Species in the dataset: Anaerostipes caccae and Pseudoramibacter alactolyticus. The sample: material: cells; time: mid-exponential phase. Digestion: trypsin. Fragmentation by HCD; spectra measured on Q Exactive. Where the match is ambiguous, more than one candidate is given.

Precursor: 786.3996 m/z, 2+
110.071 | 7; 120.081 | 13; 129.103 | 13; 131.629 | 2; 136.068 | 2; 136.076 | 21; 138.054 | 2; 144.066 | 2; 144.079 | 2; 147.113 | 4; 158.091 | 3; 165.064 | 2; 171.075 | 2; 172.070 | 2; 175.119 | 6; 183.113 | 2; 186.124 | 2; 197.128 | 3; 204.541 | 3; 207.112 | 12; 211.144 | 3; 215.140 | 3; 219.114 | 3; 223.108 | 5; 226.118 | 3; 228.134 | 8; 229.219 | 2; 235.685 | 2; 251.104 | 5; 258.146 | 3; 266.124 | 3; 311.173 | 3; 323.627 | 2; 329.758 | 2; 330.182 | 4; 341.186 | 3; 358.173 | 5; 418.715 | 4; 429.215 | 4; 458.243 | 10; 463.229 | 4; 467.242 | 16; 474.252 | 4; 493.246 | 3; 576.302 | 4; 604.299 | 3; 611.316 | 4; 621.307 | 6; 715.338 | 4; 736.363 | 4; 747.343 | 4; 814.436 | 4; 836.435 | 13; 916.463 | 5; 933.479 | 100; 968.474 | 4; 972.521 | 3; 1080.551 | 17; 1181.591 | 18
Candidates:
* GGLYTFPPYISGSGR: 99%
Mods: none | Formula: C73H106N18O21 | Error: +4.2 ppm | Intensity explained: 64% | Bond coverage: 8 of 14 | Taxon: Anaerostipes caccae | Residues the ladder does not order: G1-L3, P8-Y9, S11-G14
Annotated peaks:
- y1 +R, 175.119
- y5, 463.229
- y6 +I, 576.302
- y8 +PY, 836.435
- y8++, 418.715
- y9 +P, 933.479
- y9++, 467.242
- y10 +F, 1080.551
- y11 +T, 1181.591
- b3 +GGL, 228.134
- b7, 736.363
- y1-NH3, 158.091
- y9-NH3, 916.463
- y9-H2O++, 458.243
- b6-H2O, 621.307
- internal ISG, 258.146
- internal PPY, 358.173
- imm(F), 120.081
- imm(Y), 136.076